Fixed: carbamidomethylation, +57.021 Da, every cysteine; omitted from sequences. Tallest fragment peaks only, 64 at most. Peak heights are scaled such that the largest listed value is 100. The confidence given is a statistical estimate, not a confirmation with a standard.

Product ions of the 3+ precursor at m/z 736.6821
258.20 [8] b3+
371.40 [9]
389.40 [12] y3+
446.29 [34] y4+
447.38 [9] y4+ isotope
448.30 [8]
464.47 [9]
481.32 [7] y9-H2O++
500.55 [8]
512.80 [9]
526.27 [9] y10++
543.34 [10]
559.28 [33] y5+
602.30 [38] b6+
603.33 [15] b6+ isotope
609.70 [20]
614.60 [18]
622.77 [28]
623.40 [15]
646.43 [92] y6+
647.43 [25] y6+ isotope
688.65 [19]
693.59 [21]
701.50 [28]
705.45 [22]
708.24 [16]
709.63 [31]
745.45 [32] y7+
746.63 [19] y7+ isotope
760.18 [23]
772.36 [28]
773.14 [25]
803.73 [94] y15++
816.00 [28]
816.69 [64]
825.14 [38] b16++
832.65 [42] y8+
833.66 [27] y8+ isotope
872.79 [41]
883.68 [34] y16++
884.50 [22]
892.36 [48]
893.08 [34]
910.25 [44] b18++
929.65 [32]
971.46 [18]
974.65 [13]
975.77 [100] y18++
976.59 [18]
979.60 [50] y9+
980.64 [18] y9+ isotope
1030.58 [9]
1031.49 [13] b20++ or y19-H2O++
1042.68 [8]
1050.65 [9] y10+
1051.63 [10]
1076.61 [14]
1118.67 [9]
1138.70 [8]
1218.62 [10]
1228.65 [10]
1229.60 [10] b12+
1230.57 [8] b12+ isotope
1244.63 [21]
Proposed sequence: GAEPSCPQ(deam)GSWAFSVSLGELK - doubtful, 30%; or GAEPSCPQGSWAFSVSLGELK as its M+1 isotope - doubtful, 10%
The extra dalton could be deamidation or an isotope peak.
Measured neutral mass: 2207.024 Da

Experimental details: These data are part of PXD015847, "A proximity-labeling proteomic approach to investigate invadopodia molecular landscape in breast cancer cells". Organism: Homo sapiens. Conditions of this sample: strain: MDA-MB-231; material: cells; extract: avidin pulldown of biotinylated proteins. The protease here was trypsin. Analysis was carried out on LTQ Orbitrap Velos. The fragment scans are low resolution (about ±0.5 m/z).